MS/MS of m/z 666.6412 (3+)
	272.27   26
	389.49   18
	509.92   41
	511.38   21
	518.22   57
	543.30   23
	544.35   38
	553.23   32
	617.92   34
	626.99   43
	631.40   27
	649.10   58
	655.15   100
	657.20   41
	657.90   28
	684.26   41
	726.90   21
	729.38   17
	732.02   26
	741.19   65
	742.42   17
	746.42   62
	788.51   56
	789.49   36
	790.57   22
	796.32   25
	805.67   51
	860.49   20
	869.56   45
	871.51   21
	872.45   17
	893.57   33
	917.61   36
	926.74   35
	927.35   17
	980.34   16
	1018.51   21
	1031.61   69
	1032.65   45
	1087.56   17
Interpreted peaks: 389.49 y3 +QNK, 518.22 y4 +E, 631.40 y5 +L, 746.42 y6 +D, 893.57 y7 +F, 980.34 y8 +S, 871.51 b8, 1018.51 b9 +F, 509.92 b9²⁺, 553.23 b10²⁺ +S, 626.99 b11²⁺ +F, 684.26 b12²⁺ +D, 741.19 b13²⁺ +L, 805.67 b14²⁺ +E, 869.56 b15²⁺ +Q, 926.74 b16²⁺ +N, 729.38 y6-NH3, 1087.56 b10-H2O, 732.02 b13-H2O²⁺, 796.32 b14-H2O²⁺, 860.49 b15-H2O²⁺, 917.61 b16-H2O²⁺
Suggested sequence: TSHSLTDEFSFDLEQNK
How sure: very strong, 99%
Competing matches: none found
Modifications: none
Theoretical neutral mass: 1996.9014 Da
Error: +0.2 ppm
Explained intensity: 53%
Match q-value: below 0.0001
Measured neutral mass: 1996.902 Da

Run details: Organisms in this study: Bathymodiolus thermophilus and Bathymodiolus azoricus. The proteins underwent trypsin digestion. Fragment masses are of low resolution, good to about 0.5 m/z.